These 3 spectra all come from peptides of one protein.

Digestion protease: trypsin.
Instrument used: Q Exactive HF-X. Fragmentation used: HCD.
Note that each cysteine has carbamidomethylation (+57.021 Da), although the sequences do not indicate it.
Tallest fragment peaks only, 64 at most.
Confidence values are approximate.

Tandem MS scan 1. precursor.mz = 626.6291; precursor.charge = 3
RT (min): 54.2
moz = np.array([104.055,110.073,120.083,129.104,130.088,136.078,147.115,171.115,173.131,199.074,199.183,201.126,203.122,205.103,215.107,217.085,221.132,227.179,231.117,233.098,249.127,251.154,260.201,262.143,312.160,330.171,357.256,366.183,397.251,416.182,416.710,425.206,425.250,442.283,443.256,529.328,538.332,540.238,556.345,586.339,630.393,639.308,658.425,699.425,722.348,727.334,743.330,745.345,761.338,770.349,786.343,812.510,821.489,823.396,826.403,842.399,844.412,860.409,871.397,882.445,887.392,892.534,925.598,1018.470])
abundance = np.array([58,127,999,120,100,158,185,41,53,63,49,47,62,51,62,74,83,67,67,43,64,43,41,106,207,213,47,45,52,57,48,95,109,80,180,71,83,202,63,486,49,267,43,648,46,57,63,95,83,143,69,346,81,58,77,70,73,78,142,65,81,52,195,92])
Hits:
* FM[Oxidation]HLDTVFTMVDYDK (confidence 0.98)
Matched peaks: imm(M) = 104.055; imm(H) = 110.073; imm(F) = 120.083; y1-H2O = 129.104; y1-NH3 = 130.088; imm(Y) = 136.078; y1 = 147.115; b2-CH4SO = 231.117; y2 = 262.143; int LDT-H2O = 312.160; int LDT = 330.171; int HLD = 366.183; y3 = 425.206; y4 = 540.238; y5 = 639.308; b12(2+) = 727.334; b6-H2O = 743.330; b6 = 761.338; y6 = 770.349; b7-H2O = 842.399; b7 = 860.409; y7 = 871.397; y8 = 1018.470

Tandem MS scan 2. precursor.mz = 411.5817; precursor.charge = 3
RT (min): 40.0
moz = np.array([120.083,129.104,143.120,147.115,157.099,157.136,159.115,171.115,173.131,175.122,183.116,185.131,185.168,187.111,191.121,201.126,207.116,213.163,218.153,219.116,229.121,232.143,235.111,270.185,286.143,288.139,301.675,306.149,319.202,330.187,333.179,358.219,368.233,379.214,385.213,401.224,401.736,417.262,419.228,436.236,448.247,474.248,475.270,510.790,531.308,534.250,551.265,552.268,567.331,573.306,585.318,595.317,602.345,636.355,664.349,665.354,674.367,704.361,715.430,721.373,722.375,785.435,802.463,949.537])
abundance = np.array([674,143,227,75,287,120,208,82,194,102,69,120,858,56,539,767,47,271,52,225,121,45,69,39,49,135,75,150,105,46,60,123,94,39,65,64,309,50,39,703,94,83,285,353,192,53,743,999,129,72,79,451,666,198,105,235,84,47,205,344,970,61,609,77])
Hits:
* VLAFSIANNRK (confidence 0.99)
Matched peaks: imm(F) = 120.083; y1-H2O = 129.104; y1 = 147.115; a2 = 185.168; b2 = 213.163; int AFS-H2O = 288.139; y5(2+) = 301.675; int AFS = 306.149; y6(2+) = 358.219; y7(2+) = 401.736; y3 = 417.262; y8(2+) = 475.270; y9(2+) = 510.790; y4 = 531.308; y10(2+) = 567.331; y5-NH3 = 585.318; y5 = 602.345; y6 = 715.430; y7-NH3 = 785.435; y7 = 802.463; y8 = 949.537

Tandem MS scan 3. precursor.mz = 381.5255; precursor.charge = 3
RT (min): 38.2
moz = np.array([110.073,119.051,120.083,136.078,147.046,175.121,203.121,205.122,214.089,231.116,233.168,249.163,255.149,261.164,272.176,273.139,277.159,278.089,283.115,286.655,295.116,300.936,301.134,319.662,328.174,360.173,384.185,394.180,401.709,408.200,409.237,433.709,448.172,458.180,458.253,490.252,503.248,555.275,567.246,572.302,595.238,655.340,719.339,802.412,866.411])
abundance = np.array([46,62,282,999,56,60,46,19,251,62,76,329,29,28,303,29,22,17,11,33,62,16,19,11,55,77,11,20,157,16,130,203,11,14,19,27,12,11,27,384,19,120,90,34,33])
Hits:
* YIFM[Oxidation]YHPR (confidence 0.99)
Matched peaks: imm(H) = 110.073; imm(F) = 120.083; imm(Y) = 136.078; y1 = 175.121; y3(2+) = 205.122; int IF-CO = 233.168; a2 = 249.163; y2-NH3 = 255.149; int IF = 261.164; y2 = 272.176; int YH-CO = 273.139; b2 = 277.159; y4(2+) = 286.655; int FM[Oxidation] = 295.116; int YH = 301.134; y5-CH4SO(2+) = 328.174; y5(2+) = 360.173; y6-CH4SO(2+) = 401.709; int IFM[Oxidation] = 408.200; y3 = 409.237; y6(2+) = 433.709; int M[Oxidation]YH = 448.172; int FM[Oxidation]Y = 458.180; y7-CH4SO(2+) = 458.253; y7(2+) = 490.252; y4-NH3 = 555.275; y4 = 572.302; int FM[Oxidation]YH = 595.238; y5-CH4SO = 655.340; y5 = 719.339; y6-CH4SO = 802.412; y6 = 866.411

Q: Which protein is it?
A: Arginine deiminase (arcA, A0AAW8RAT9, Carnobacterium divergens).

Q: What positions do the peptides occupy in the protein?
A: YIFMYHPR (192-199), VLAFSIANNRK (260-270), FMHLDTVFTMVDYDK (271-285).

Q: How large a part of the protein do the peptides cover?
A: Sequence coverage is 8% (34 of 412 residues).